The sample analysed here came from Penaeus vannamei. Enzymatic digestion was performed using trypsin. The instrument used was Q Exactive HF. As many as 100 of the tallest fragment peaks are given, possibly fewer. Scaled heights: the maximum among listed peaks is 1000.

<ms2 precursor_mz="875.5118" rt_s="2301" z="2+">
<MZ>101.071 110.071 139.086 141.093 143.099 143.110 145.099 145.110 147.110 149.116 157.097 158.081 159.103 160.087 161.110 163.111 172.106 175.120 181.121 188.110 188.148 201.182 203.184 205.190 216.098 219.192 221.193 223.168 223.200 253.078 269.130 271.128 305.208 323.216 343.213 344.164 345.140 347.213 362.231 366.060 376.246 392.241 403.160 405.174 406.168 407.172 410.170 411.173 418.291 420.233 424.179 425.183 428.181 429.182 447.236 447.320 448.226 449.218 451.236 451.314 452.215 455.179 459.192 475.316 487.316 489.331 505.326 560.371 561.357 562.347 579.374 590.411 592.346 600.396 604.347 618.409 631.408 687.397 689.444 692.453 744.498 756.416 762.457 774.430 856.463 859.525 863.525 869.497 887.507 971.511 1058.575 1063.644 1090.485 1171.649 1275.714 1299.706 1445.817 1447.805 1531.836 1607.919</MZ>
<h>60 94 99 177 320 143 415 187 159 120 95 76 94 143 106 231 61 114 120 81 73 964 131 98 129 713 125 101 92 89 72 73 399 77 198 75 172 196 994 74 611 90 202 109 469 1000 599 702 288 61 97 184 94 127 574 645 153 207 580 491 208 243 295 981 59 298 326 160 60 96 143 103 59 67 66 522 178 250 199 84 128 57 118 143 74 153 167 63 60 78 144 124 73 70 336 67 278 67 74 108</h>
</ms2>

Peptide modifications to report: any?
Yes, the following: an iTRAQ 8-plex tag on the N-terminus and an iTRAQ 8-plex tag on K11.

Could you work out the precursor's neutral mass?
1749.009 Da = 2 × (m/z − 1.00728).

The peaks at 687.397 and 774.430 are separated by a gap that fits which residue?
The difference is 87.033, which corresponds to serine (S), residue mass 87.032.

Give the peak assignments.
451.314 (y1 +K[iTRAQ8plex]), 579.374 (y2 +Q), 692.453 (y3 +L), 863.525 (y5 +GN), 1063.644 (y7 +SI), 1275.714 (y9 +PD), 362.231 (b1 +[iTRAQ8plex]-G), 475.316 (b2 +L), 687.397 (b4 +PD), 774.430 (b5 +S), 887.507 (b6 +I), 1058.575 (b8 +GN), 1171.649 (b9 +L), 1299.706 (b10 +Q), 562.347 (y2-NH3), 756.416 (b5-H2O), 869.497 (b6-H2O), 447.320 (a2), 101.071 (immonium Q), 305.208 (intact tag)

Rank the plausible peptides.
[iTRAQ8plex]-GLPDSIGNLQK[iTRAQ8plex]
Confidence: 90%

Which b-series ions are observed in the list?
b1, b2, b4, b5, b6, b8, b9 and b10.

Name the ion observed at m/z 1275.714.
m/z 1275.714 is y9: the last 9 residues (PDSIGNLQK), charge 1+.